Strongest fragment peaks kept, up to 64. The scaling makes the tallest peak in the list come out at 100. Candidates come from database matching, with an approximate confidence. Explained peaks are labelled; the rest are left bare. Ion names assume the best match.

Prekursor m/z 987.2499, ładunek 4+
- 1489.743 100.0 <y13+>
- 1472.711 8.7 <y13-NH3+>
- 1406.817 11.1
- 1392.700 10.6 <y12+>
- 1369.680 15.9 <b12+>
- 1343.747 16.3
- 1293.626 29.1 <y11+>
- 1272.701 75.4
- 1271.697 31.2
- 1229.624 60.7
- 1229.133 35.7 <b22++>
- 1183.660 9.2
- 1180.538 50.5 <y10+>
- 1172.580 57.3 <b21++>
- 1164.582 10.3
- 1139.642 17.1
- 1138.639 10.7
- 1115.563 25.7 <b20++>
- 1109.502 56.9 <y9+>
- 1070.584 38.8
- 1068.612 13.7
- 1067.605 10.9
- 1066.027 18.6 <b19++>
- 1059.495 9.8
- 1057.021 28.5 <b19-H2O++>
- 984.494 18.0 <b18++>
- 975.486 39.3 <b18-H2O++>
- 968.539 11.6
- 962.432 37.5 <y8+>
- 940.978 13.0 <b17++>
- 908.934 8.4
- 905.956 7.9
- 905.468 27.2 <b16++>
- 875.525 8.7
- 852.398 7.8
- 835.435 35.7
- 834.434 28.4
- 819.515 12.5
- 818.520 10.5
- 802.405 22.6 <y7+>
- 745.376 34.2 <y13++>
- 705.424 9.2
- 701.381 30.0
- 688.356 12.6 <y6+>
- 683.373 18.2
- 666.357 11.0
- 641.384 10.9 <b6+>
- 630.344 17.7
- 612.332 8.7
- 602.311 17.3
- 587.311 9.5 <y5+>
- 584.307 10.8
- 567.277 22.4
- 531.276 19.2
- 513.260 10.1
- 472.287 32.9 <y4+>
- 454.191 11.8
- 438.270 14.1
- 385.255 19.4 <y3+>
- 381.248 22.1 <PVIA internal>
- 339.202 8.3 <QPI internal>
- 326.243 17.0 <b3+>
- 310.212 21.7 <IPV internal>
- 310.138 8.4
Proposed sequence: LLVVTDPHNDHQPITEASYVNIPVIAFC[Carbamidomethyl]NTDSPLR, secure, 99%
Modifications: carbamidomethylation on C28; Elemental formula: C175H273N47O55S; Calculated mass: 3944.9731 Da; Matched intensity: 54%; Cleavages seen: 20 of 34; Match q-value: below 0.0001; Protein: Small ribosomal subunit protein uS2 (NEZAVI_LOCUS2155, A0A9P0H343); Precursor neutral mass: 3944.970 Da; Order taken from the database: L1-V3, V4-D6, P7-Q12, P13-E16, P33-R35

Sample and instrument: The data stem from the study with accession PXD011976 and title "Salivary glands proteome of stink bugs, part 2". The sample was taken from Nezara viridula. Experimental condition: material: salivary glands; sex and stage: mature female; extract: soluble protein extract, trypsin digest. Proteins were digested with trypsin. Analysis was carried out on Q Exactive Plus.